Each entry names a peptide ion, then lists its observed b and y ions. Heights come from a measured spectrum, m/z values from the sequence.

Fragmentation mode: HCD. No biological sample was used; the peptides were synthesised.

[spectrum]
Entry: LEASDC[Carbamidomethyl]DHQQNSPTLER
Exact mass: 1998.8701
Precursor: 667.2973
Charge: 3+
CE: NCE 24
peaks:
879.379 (1000) [y15++]
243.134 (346) [b2+]
843.860 (276) [y14++]
943.900 (191) [y16++]
800.344 (107) [y13++]
615.346 (76) [y5+]
314.171 (57) [b3+]
742.831 (45) [y12++]
605.302 (34) [y10++]
816.421 (23) [y7+]
662.816 (18) [y11++]
175.119 (16) [y1+]
702.378 (14) [y6+]
351.693 (9) [y6++]
308.177 (8) [y5++]

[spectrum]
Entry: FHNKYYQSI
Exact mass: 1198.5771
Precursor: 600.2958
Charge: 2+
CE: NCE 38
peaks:
285.135 (1000) [b2+]
110.071 (347) [Imm-H]
399.178 (276) [b3+]
219.134 (258) [y2+]
132.102 (251) [y1+]
690.336 (143) [b5+]
527.273 (84) [b4+]
673.319 (71) [y5+]
853.399 (61) [b6+]
491.233 (50) [b7++]
915.457 (45) [y7+]
526.762 (36) [y8++]
347.193 (27) [y3+]
510.256 (25) [y4+]
345.672 (22) [b5++]
427.203 (18) [b6++]
264.140 (16) [b4++]

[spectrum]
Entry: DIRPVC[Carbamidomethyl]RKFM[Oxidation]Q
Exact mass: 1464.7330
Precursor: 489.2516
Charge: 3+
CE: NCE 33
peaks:
147.076 (1000) [y1+]
513.287 (479) [b8++]
586.821 (449) [b9++]
660.339 (434) [b10++]
449.240 (324) [b7++]
385.219 (294) [b3+]
541.268 (196) [y8++]
294.112 (167) [y2+]
229.118 (142) [b2+]
619.318 (99) [y9++]
581.341 (91) [b5+]
193.113 (56) [b3++]
482.272 (54) [b4+]
291.174 (25) [b5++]
675.860 (18) [y10++]
241.640 (16) [b4++]

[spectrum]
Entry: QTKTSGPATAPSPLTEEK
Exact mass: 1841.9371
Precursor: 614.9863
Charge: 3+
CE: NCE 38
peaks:
716.383 (1000) [y6+]
900.467 (771) [y8+]
603.310 (682) [b6+]
506.246 (433) [y4+]
803.415 (312) [y7+]
147.113 (309) [y1+]
771.400 (243) [b8+]
276.155 (199) [y2+]
358.695 (182) [y6++]
450.737 (158) [y8++]
350.685 (118) [b7++]
619.330 (116) [y5+]
872.447 (113) [b9+]
405.198 (103) [y3+]
971.504 (92) [y9+]
436.727 (60) [b9++]
230.114 (52) [b2+]
546.288 (51) [b5+]
700.362 (47) [b7+]
572.298 (46) [y11++]